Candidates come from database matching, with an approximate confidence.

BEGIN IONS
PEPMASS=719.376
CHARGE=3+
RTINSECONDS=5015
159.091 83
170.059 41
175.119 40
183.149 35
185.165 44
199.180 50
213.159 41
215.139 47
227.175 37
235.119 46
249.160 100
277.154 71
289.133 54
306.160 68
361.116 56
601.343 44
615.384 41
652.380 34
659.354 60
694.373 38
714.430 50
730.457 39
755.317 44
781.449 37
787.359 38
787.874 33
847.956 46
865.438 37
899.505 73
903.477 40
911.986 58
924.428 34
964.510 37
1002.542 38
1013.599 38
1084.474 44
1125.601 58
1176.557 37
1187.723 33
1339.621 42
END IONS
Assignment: not identified
Measured neutral mass: 2155.106 Da

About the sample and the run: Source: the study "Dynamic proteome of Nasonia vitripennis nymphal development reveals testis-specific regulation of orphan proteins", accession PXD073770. Sample source (organism): Nasonia vitripennis. The peptides come from proteins digested with trypsin. MS instrument: Q Exactive HF.